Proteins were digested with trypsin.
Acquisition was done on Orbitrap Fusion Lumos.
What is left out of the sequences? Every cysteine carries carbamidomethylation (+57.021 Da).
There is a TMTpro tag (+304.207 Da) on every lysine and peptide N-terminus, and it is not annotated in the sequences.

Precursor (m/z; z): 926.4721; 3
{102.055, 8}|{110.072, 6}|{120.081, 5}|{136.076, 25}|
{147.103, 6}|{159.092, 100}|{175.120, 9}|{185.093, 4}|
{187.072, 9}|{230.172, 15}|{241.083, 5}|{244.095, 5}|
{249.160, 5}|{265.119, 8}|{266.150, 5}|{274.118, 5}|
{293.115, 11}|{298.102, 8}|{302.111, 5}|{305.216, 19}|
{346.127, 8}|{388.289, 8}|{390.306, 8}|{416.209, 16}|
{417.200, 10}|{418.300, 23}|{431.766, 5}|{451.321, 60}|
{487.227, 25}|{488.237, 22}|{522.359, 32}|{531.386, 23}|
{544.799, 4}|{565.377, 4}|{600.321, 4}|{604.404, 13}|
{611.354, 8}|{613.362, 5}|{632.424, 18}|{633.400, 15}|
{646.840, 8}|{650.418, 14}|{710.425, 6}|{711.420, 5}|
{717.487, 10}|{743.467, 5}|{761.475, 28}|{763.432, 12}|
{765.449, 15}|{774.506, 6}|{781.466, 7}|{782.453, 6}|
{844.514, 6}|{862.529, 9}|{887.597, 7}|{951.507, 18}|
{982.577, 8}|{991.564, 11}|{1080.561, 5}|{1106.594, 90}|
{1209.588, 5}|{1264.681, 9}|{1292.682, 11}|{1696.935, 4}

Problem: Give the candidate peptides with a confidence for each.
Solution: LLTETEDWLYEEGEDQAK [99%]

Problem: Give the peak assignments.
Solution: y1 +K = 451.321; y2 +A = 522.359; y3 +Q = 650.418; y4 +D = 765.449; y6 +GE = 951.507; y7 +E = 1080.561; y8 +E = 1209.588; b1 +L = 418.300; b2 +L = 531.386; b3 +T = 632.424; b4 +E = 761.475; b5 +T = 862.529; b6 +E = 991.564; b7 +D = 1106.594; b8 +W = 1292.682; y3-NH3 = 633.400; b4-H2O = 743.467; b5-H2O = 844.514; a1 = 390.306; a8 = 1264.681; int EG = 187.072; int DQ = 244.095; int YE-CO = 265.119; int YE = 293.115; int TED = 346.127; imm. E = 102.055; imm. Y = 136.076; imm. W = 159.092; intact tag = 305.216